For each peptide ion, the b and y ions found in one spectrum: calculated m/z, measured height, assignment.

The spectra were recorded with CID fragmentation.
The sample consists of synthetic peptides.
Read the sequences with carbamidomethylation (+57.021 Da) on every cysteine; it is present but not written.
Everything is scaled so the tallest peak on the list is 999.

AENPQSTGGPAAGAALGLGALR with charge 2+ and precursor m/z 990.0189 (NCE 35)
m=288.203 i=8 <y2>
m=315.130 i=7 <b3>
m=359.240 i=12 <y3>
m=412.183 i=10 <b4>
m=416.262 i=127 <y4>
m=485.296 i=4 <y11 2+>
m=529.346 i=44 <y5>
m=540.241 i=30 <b5>
m=569.341 i=10 <y13 2+>
m=586.367 i=257 <y6>
m=597.851 i=5 <y14 2+>
m=626.362 i=4 <y15 2+>
m=627.273 i=40 <b6>
m=699.451 i=169 <y7>
m=720.402 i=7 <y17 2+>
m=728.321 i=83 <b7>
m=770.488 i=170 <y8>
m=784.431 i=20 <y18 2+>
m=785.342 i=53 <b8>
m=832.958 i=999 <y19 2+>
m=841.525 i=62 <y9>
m=842.364 i=101 <b9>
m=889.979 i=289 <y20 2+>
m=898.547 i=436 <y10>
m=939.417 i=34 <b10>
m=954.500 i=14 <y21 2+>
m=969.584 i=184 <y11>
m=1010.454 i=60 <b11>
m=1040.621 i=16 <y12>
m=1081.491 i=141 <b12>
m=1137.674 i=309 <y13>
m=1138.512 i=88 <b13>
m=1194.695 i=207 <y14>
m=1209.549 i=87 <b14>
m=1251.717 i=493 <y15>
m=1280.587 i=81 <b15>
m=1352.765 i=198 <y16>
m=1393.671 i=172 <b16>
m=1439.797 i=156 <y17>
m=1450.692 i=26 <b17>
m=1563.776 i=105 <b18>
m=1567.855 i=15 <y18>
m=1620.798 i=16 <b19>
m=1664.908 i=23 <y19>
m=1691.835 i=34 <b20>
m=1778.951 i=6 <y20>
m=1804.919 i=61 <b21>

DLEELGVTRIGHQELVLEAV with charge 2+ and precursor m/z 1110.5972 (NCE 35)
m=318.166 i=1 <y3>
m=358.161 i=3 <b3>
m=431.250 i=7 <y4>
m=487.203 i=18 <b4>
m=530.318 i=7 <y5>
m=592.320 i=2 <b11 2+>
m=600.288 i=13 <b5>
m=604.338 i=1 <y11 2+>
m=643.403 i=10 <y6>
m=657.309 i=19 <b6>
m=660.849 i=15 <b12 2+>
m=682.388 i=1 <y12 2+>
m=724.878 i=67 <b13 2+>
m=732.912 i=2 <y13 2+>
m=756.377 i=20 <b7>
m=772.445 i=8 <y7>
m=782.446 i=5 <y14 2+>
m=789.400 i=324 <b14 2+>
m=810.957 i=12 <y15 2+>
m=845.942 i=625 <b15 2+>
m=857.425 i=10 <b8>
m=867.499 i=21 <y16 2+>
m=895.476 i=998 <b16 2+>
m=900.504 i=14 <y8>
m=932.020 i=13 <y17 2+>
m=952.018 i=540 <b17 2+>
m=996.542 i=27 <y18 2+>
m=1013.526 i=135 <b9>
m=1016.539 i=999 <b18 2+>
m=1037.563 i=50 <y9>
m=1052.058 i=815 <b19 2+>
m=1053.084 i=129 <y19 2+>
m=1094.584 i=23 <y10>
m=1126.610 i=120 <b10>
m=1183.632 i=95 <b11>
m=1207.668 i=23 <y11>
m=1320.691 i=141 <b12>
m=1363.769 i=34 <y12>
m=1448.749 i=70 <b13>
m=1464.817 i=70 <y13>
m=1563.885 i=12 <y14>
m=1577.792 i=44 <b14>
m=1620.907 i=42 <y15>
m=1690.876 i=46 <b15>
m=1733.991 i=6 <y16>
m=1789.944 i=36 <b16>
m=1863.033 i=1 <y17>
m=1903.028 i=4 <b17>
m=1992.076 i=1 <y18>

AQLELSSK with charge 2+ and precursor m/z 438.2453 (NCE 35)
m=147.113 i=8 <y1>
m=200.103 i=339 <b2>
m=234.145 i=20 <y2>
m=282.155 i=1 <y5 2+>
m=313.187 i=93 <b3>
m=321.177 i=55 <y3>
m=338.697 i=5 <y6 2+>
m=402.727 i=57 <y7 2+>
m=434.261 i=2 <y4>
m=442.230 i=1 <b4>
m=555.314 i=26 <b5>
m=563.304 i=242 <y5>
m=642.346 i=9 <b6>
m=676.388 i=999 <y6>
m=729.378 i=7 <b7>
m=804.446 i=3 <y7>

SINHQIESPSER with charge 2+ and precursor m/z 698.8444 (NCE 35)
m=201.123 i=26 <b2>
m=304.162 i=86 <y2>
m=315.166 i=91 <b3>
m=347.188 i=86 <b6 2+>
m=391.194 i=34 <y3>
m=409.206 i=143 <y7 2+>
m=452.225 i=299 <b4>
m=455.225 i=224 <b8 2+>
m=473.235 i=146 <y8 2+>
m=488.246 i=475 <y4>
m=541.765 i=627 <y9 2+>
m=547.267 i=173 <b10 2+>
m=575.278 i=988 <y5>
m=580.284 i=634 <b5>
m=598.786 i=999 <y10 2+>
m=655.328 i=744 <y11 2+>
m=693.368 i=31 <b6>
m=704.321 i=128 <y6>
m=817.405 i=929 <y7>
m=822.410 i=614 <b7>
m=909.442 i=300 <b8>
m=945.464 i=560 <y8>
m=1006.495 i=96 <b9>
m=1082.522 i=138 <y9>
m=1093.527 i=45 <b10>
m=1196.565 i=149 <y10>
m=1222.570 i=366 <b11>

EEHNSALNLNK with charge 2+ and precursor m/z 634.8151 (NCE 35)
m=259.092 i=21 <b2>
m=261.156 i=143 <y2>
m=299.117 i=6 <b5 2+>
m=301.187 i=23 <y5 2+>
m=336.706 i=5 <y6 2+>
m=374.240 i=104 <y3>
m=380.222 i=68 <y7 2+>
m=391.177 i=59 <b7 2+>
m=396.151 i=101 <b3>
m=437.243 i=18 <y8 2+>
m=448.199 i=27 <b8 2+>
m=488.283 i=259 <y4>
m=504.741 i=67 <b9 2+>
m=505.773 i=999 <y9 2+>
m=510.194 i=143 <b4>
m=570.294 i=256 <y10 2+>
m=597.226 i=192 <b5>
m=601.367 i=338 <y5>
m=668.263 i=112 <b6>
m=672.404 i=123 <y6>
m=759.436 i=322 <y7>
m=781.348 i=108 <b7>
m=873.479 i=391 <y8>
m=895.390 i=134 <b8>
m=1008.474 i=158 <b9>
m=1010.538 i=97 <y9>
m=1122.517 i=160 <b10>
m=1139.580 i=12 <y10>

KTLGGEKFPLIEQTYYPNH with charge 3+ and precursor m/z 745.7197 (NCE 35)
m=229.142 i=11 <b5 2+>
m=230.150 i=27 <b2>
m=270.120 i=47 <y2>
m=343.234 i=20 <b3>
m=347.153 i=9 <y5 2+>
m=367.172 i=594 <y3>
m=400.255 i=30 <b4>
m=431.245 i=27 <b8 2+>
m=457.277 i=35 <b5>
m=479.771 i=38 <b9 2+>
m=526.228 i=37 <y8 2+>
m=530.236 i=474 <y4>
m=536.313 i=286 <b10 2+>
m=582.770 i=71 <y9 2+>
m=586.320 i=162 <b6>
m=592.856 i=373 <b11 2+>
m=639.312 i=67 <y10 2+>
m=657.377 i=238 <b12 2+>
m=687.838 i=269 <y11 2+>
m=693.299 i=497 <y5>
m=714.414 i=265 <b7>
m=721.406 i=470 <b13 2+>
m=761.372 i=38 <y12 2+>
m=771.930 i=381 <b14 2+>
m=794.347 i=532 <y6>
m=825.420 i=97 <y13 2+>
m=853.462 i=490 <b15 2+>
m=861.483 i=279 <b8>
m=918.452 i=113 <y15 2+>
m=922.405 i=259 <y7>
m=934.993 i=897 <b16 2+>
m=946.963 i=232 <y16 2+>
m=958.536 i=30 <b9>
m=983.520 i=89 <b17 2+>
m=1003.505 i=557 <y17 2+>
m=1040.541 i=681 <b18 2+>
m=1051.448 i=468 <y8>
m=1054.028 i=999 <y18 2+>
m=1071.620 i=138 <b10>
m=1164.532 i=168 <y9>
m=1184.704 i=171 <b11>
m=1277.616 i=32 <y10>
m=1313.746 i=90 <b12>
m=1374.669 i=94 <y11>
m=1441.805 i=11 <b13>
m=1521.737 i=13 <y12>
m=1542.853 i=3 <b14>
m=1649.832 i=1 <y13>
m=1868.979 i=3 <b16>

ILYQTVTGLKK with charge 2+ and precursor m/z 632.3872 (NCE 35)
m=227.175 i=128 <b2>
m=275.208 i=67 <y2>
m=323.218 i=1 <y6 2+>
m=388.292 i=14 <y3>
m=390.239 i=44 <b3>
m=437.771 i=24 <y8 2+>
m=445.313 i=86 <y4>
m=518.297 i=40 <b4>
m=519.303 i=999 <y9 2+>
m=546.361 i=217 <y5>
m=559.334 i=6 <b10 2+>
m=575.845 i=407 <y10 2+>
m=619.345 i=27 <b5>
m=645.429 i=120 <y6>
m=718.413 i=21 <b6>
m=746.477 i=447 <y7>
m=819.461 i=10 <b7>
m=874.536 i=313 <y8>
m=876.483 i=29 <b8>
m=989.567 i=43 <b9>
m=1037.599 i=537 <y9>
m=1117.662 i=16 <b10>
m=1150.683 i=26 <y10>

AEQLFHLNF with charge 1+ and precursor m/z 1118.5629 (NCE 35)
m=329.146 i=4 <b3>
m=393.213 i=7 <y3>
m=442.230 i=16 <b4>
m=530.272 i=144 <y4>
m=589.298 i=42 <b5>
m=677.341 i=80 <y5>
m=726.357 i=370 <b6>
m=790.425 i=45 <y6>
m=839.441 i=999 <b7>
m=918.483 i=80 <y7>
m=953.484 i=546 <b8>
m=1047.526 i=3 <y8>

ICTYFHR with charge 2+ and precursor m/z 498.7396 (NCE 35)
m=175.119 i=45 <y1>
m=274.122 i=220 <b2>
m=311.658 i=8 <y4 2+>
m=312.178 i=77 <y2>
m=362.182 i=22 <y5 2+>
m=375.170 i=47 <b3>
m=442.198 i=439 <y6 2+>
m=459.246 i=128 <y3>
m=538.233 i=13 <b4>
m=622.310 i=187 <y4>
m=685.301 i=11 <b5>
m=723.357 i=999 <y5>
m=822.360 i=71 <b6>
m=883.388 i=106 <y6>

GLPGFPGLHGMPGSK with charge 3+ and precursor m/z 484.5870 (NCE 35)
m=171.113 i=39 <b2>
m=234.145 i=1 <y2>
m=268.166 i=5 <b3>
m=291.166 i=1 <y3>
m=325.187 i=3 <b4>
m=357.174 i=1 <y7 2+>
m=388.219 i=3 <y4>
m=442.226 i=2 <y9 2+>
m=467.251 i=4 <b10 2+>
m=472.255 i=13 <b5>
m=490.753 i=6 <y10 2+>
m=519.260 i=1 <y5>
m=532.771 i=1 <b11 2+>
m=564.287 i=14 <y11 2+>
m=569.308 i=1 <b6>
m=576.281 i=4 <y6>
m=592.798 i=69 <y12 2+>
m=609.808 i=1 <b13 2+>
m=626.330 i=1 <b7>
m=641.324 i=999 <y13 2+>
m=713.340 i=1 <y7>
m=980.498 i=1 <y10>